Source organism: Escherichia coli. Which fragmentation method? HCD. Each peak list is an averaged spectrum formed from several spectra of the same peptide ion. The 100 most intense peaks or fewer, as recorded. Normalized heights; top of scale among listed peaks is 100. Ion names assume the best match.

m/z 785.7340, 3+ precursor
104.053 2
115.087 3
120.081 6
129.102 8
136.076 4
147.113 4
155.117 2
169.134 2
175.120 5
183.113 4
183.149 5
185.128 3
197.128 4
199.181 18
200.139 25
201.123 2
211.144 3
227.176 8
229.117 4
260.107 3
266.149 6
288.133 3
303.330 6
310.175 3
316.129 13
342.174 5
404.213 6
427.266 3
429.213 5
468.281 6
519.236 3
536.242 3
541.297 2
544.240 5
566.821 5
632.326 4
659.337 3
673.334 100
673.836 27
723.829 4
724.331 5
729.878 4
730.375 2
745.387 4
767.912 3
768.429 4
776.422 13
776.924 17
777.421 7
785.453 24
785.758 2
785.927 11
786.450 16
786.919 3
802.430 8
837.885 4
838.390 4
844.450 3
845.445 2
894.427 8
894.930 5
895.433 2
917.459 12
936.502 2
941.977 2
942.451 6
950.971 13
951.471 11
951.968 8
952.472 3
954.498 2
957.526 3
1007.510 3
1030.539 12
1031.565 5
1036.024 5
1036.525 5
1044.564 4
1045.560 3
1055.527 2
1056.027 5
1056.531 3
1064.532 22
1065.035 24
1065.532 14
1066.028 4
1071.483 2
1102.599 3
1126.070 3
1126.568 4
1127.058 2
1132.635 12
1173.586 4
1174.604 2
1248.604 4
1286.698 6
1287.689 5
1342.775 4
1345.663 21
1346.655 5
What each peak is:
y1	175.12
y3	468.28
y8	1071.48
y8++	536.24
y11++	723.83
y13++	837.89
y14++	894.43
y15++	950.97
y16++	1007.51
y17++	1036.02
y18++	1064.53
b4	342.17
y15-NH3++	942.45
y18-H2O++	1055.53
y18-NH3++	1056.03
a2	200.14
M immonium	104.05
F immonium	120.08
y11++ isotope	724.33
y13++ isotope	838.39
y14++ isotope	894.93
y14++ 2nd isotope	895.43
y15++ isotope	951.47
y15++ 2nd isotope	951.97
y15++ 3rd isotope	952.47
y17++ isotope	1036.53
y18-NH3++ isotope	1056.53
y18++ isotope	1065.04
y18++ 2nd isotope	1065.53
y18++ 3rd isotope	1066.03
Proposed peptides:
1. NLGGIIIIDFIDMNNEDHRR, probability 99%
Mods: none; Molecular formula: C101H163N31O32S; Monoisotopic mass: 2354.1801 Da; Intensity explained: 30%; Bond coverage: 10 of 19; From protein: Ribonuclease G (rng, P0A9J0); Position in protein: 339-358; Species: Escherichia coli; Stretches of unproven order: N1-L2, I8-D9, F10-D12, M13-D17, H18-R19